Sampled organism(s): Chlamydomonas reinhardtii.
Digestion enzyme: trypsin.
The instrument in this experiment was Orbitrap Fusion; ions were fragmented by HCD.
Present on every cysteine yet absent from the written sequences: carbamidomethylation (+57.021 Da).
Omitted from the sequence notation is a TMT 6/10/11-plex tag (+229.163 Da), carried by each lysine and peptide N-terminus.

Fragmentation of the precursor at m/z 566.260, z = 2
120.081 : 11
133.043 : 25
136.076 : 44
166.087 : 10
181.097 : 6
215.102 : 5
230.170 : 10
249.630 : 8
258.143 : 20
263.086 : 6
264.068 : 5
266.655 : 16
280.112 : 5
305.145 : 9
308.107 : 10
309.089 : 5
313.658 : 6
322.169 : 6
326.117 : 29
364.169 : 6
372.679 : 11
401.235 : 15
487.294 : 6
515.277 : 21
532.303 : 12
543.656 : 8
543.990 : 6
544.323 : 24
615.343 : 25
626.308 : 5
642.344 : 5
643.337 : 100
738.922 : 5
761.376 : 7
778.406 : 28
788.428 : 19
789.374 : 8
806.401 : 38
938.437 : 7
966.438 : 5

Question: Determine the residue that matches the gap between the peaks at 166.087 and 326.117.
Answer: The gap amounts to 160.030; the matching residue is cysteine (C) with carbamidomethylation at residue mass 160.031.

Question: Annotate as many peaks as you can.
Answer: 166.087 is y1 | 326.117 is y2 | 401.235 is b2 | 515.277 is b3 | 643.337 is b4 | 806.401 is b5 | 966.438 is b6 | 308.107 is y2-H2O | 626.308 is b4-NH3 | 789.374 is b5-NH3 | 615.343 is a4 | 778.406 is a5 | 938.437 is a6 | 120.081 is immonium F | 133.043 is immonium C(cam) | 136.076 is immonium Y | 230.170 is cleaved tag

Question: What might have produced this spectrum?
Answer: GNNQYCF, high